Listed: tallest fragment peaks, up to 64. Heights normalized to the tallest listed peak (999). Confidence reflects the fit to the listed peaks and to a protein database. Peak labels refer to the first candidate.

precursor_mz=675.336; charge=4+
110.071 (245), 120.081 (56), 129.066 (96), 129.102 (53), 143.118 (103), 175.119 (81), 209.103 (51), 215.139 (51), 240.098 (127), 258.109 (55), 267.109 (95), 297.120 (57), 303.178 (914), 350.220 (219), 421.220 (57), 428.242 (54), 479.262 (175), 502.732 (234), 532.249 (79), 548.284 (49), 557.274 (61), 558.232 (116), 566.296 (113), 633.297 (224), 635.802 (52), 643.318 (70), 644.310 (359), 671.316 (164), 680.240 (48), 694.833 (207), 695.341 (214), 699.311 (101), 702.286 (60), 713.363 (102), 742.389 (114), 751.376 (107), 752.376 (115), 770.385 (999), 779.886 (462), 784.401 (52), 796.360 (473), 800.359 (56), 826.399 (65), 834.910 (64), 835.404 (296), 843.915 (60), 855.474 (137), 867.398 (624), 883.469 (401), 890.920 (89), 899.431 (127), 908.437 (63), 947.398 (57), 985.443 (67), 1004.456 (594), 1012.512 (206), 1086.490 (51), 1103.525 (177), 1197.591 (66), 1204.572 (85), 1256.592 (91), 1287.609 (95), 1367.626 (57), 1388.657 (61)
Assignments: no ion series assigned
ID: none found
Precursor neutral mass: 2697.315 Da

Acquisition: Species sampled: Borreliella burgdorferi.